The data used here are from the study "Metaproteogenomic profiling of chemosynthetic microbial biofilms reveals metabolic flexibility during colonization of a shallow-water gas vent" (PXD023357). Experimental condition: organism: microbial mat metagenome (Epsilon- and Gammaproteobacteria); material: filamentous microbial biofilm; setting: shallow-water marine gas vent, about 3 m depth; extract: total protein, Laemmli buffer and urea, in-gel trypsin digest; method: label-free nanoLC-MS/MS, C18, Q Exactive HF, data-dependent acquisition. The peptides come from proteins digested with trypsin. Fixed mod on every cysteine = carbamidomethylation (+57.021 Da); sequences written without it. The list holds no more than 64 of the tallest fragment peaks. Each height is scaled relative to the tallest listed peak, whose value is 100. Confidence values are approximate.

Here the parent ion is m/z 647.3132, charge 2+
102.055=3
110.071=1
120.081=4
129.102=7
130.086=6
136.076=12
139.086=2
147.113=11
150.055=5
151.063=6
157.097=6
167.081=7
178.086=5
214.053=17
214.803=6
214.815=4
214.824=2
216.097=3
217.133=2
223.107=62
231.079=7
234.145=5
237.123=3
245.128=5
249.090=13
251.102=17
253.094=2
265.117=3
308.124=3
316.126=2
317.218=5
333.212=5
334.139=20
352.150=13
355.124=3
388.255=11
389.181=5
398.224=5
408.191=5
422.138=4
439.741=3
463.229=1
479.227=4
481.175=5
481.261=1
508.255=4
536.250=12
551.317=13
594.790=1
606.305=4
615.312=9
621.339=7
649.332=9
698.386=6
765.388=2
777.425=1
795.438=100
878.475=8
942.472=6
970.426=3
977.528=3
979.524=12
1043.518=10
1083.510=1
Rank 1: SYTM(ox)PFYAGIK, near certain, 99%
Chemical formula: C61H88N12O17S
Backbone bonds with an ion: 8 of 10
Precursor neutral mass: 1292.612 Da
Fragment annotation: imm F (120.081), y1-H2O (129.102), y1-NH3 (130.086), imm Y (136.076), y1 (147.113), int PF-CO (217.133), a2 (223.107), int TM(ox)-H2O (231.079), int YT-CO (237.123), int PF (245.128), int TM(ox) (249.090), b2 (251.102), int YT (265.117), y3 (317.218), b3-H2O (334.139), b3 (352.150), y4 (388.255), y7(2+) (398.224), int PFY (408.191), y8-NH3(2+) (463.229), int PFYA (479.227), b4-H2O (481.175), int PFYAG (536.250), y5 (551.317), y10-H2O(2+) (594.790), precursor-CH4SO(2+) (615.312), int PFYAGI (649.332), y6 (698.386), y7 (795.438), y8-CH4SO (878.475), y8 (942.472), b9-CH4SO (970.426), y9-CH4SO (979.524), y9 (1043.518), b10-CH4SO (1083.510)